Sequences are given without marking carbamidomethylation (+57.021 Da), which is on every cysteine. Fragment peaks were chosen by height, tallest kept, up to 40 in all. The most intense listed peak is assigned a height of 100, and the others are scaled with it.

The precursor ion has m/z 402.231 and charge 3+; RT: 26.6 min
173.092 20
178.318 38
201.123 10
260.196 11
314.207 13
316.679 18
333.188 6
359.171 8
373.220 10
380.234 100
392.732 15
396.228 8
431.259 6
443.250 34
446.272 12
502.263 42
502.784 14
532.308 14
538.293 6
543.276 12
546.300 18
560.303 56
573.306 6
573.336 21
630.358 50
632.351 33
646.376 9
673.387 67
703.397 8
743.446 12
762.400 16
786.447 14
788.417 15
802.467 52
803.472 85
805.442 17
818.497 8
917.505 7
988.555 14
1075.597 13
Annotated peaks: 818.50 [y7], 502.78 [y9++ +AD], 546.30 [y10++ +S], 573.34 [z5], 917.51 [z8 +DKT], 201.12 [b2 +LS], 532.31 [c5], 762.40 [c7 +TE], 1075.60 [c10 +LIS], 632.35 [c6-H], 396.23 [precursor-H2O+++], 314.21 [internal LIS], 443.25 [internal ELIS]
Match: LSADKTELISK [99%]
Modifications: none | Elemental formula: C52H93N13O19 | Monoisotopic mass: 1203.6711 Da | Cleavages seen: 8 of 10 | Neutral mass: 1203.671 Da

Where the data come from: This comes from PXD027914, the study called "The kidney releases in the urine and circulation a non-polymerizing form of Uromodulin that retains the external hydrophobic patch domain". Conditions of this sample: organism: Homo sapiens; method: Orbitrap Fusion Lumos, trypsin digest, EThcD. Cleavage enzyme: trypsin. Fragmented by EThcD.